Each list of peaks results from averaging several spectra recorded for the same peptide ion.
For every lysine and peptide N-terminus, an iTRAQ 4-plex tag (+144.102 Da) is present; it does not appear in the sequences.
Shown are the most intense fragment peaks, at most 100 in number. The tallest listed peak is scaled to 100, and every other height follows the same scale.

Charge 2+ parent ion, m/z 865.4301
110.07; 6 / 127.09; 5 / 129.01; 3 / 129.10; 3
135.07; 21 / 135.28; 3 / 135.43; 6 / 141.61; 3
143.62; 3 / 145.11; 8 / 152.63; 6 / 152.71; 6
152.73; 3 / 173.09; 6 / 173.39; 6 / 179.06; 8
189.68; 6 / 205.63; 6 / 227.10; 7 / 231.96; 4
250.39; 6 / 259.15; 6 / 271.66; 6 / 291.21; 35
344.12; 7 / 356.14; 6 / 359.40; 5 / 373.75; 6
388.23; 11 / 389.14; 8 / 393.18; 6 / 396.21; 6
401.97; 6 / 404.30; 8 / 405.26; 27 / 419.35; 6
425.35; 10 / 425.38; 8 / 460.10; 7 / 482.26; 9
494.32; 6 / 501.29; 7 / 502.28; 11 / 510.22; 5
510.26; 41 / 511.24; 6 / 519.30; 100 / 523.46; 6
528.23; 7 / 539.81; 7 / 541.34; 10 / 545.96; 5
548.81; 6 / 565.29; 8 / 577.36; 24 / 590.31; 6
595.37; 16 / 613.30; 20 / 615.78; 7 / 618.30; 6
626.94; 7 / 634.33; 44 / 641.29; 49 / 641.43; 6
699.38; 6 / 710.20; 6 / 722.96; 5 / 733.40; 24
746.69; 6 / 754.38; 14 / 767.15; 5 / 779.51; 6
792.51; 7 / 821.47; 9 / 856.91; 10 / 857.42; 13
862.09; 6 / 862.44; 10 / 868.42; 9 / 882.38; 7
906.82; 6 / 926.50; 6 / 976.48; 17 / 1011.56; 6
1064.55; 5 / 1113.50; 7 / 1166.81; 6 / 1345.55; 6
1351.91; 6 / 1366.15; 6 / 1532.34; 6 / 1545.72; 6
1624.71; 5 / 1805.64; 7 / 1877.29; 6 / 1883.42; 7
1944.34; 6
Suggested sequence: HNNMLNEVDNNK [near certain, 99%]
PTMs: only the fixed ones
Theoretical neutral mass: 1728.8457 Da
Matched intensity: 49%
Backbone bonds with an ion: 10 of 11
Stretches of unproven order: H1-N2
Assignments:
110.07 H immonium
145.11 cleaved tag
291.21 y_1
344.12 int. DNN
388.23 y_2-NH3
396.21 b_2
405.26 y_2
482.26 a_3
501.29 y_3-H2O
502.28 y_3-NH3
510.26 b_3
519.30 y_3
613.30 a_4
634.33 y_4
641.29 b_4
733.40 y_5
754.38 b_5
856.91 prec-NH3^2+
857.42 prec-NH3^2+ isotope
862.44 y_6
868.42 b_6
976.48 y_7

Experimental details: Material from Plasmodium falciparum was analysed. Fragmentation mode: HCD.